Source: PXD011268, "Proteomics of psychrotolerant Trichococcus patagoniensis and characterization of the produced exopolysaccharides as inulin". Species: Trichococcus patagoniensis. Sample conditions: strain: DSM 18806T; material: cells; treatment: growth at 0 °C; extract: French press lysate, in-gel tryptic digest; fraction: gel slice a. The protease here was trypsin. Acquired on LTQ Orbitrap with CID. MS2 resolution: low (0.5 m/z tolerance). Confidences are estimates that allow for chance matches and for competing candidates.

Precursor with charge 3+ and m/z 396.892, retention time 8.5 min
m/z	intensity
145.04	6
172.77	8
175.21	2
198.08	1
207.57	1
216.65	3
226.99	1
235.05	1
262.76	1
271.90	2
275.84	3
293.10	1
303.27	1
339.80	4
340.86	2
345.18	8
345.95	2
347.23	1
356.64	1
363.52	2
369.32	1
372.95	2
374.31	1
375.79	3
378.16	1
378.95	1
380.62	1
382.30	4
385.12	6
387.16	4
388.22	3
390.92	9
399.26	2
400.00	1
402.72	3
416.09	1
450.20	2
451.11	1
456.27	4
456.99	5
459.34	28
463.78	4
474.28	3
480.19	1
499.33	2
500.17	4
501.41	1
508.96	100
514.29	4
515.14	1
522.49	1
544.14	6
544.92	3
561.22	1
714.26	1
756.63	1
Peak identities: 508.96 [y(8)²⁺]; 459.34 [y(7)²⁺]; 390.92 [p-H2O³⁺]; 172.77 [b(2)]; 345.18 [y(5)²⁺]; 385.12 [b(4)]; 145.04 [a(2)]; 500.17 [b(5)]; 216.65 [y(3)²⁺]; 402.72 [y(6)²⁺]
Peptide: TAVLDKEEKR [0.99]
Modified residues: none
Monoisotopic mass: 1187.6510 Da
Explained intensity: 64%
Cleavages seen: 5 of 9
Protein match: Maltose phosphorylase (C8U37_102181, A0A2T5IQI5)
Protein positions: 14-23
Protein's organism: Trichococcus patagoniensis
Order not fixed by the main ion series: T1-A2, K6-E7, E8-R10